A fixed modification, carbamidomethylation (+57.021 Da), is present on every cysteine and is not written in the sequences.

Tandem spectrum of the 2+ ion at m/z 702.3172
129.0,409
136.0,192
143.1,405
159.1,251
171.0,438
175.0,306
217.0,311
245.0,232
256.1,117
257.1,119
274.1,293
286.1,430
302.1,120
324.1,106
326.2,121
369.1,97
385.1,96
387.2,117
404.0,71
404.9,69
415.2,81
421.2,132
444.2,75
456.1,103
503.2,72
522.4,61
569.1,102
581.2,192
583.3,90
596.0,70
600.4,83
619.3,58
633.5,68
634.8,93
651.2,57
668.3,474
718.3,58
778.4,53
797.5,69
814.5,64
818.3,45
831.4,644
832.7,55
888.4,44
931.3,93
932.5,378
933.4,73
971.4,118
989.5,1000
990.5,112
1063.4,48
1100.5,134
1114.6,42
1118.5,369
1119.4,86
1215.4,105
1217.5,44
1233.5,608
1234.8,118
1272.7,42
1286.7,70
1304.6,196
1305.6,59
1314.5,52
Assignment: VADEGTYSCFVR
Chance of being right: 99%
Could also be: none found
Error: +0.8 ppm | Share of listed intensity explained: 67% | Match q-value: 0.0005 | Protein match: CD276 antigen isoform X1 (cd276, F1QM89) | Measured neutral mass: 1402.620 Da | Order not fixed by the main ion series: none
Peak assignments: 175.0 y1+, 274.1 y2+, 421.2 y3+, 581.2 y4+, 668.3 y5+, 831.4 y6+, 932.5 y7+, 989.5 y8+, 1118.5 y9+, 1233.5 y10+, 1304.6 y11+, 171.0 b2+, 286.1 b3+, 415.2 b4+, 256.1 y2-H2O+, 257.1 y2-NH3+, 651.2 y5-NH3+, 971.4 y8-H2O+, 1100.5 y9-H2O+, 718.3 b7-H2O+, 143.1 a2+, 387.2 a4+, 444.2 a5+, 136.0 imm. Y, 933.4 y7+ 13C, 990.5 y8+ 13C, 1119.4 y9+ 13C, 1305.6 y11+ 13C

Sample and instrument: The sample material stems from Danio rerio. The study characterises extracellular vesicles (exosomes) in zebrafish using CD63-pHluorin as a marker. EVs from cultured zebrafish fibroblasts were profiled first. Then EVs from dissociated 3 dpf embryos expressing CD63-pHluorin in the yolk syncytial layer were enriched by GFP-trap and compared with a background pull-down from non-expressing control embryos. Digestion protease: trypsin. Acquired on LTQ Orbitrap with HCD. MS2 resolution: low (0.5 m/z tolerance).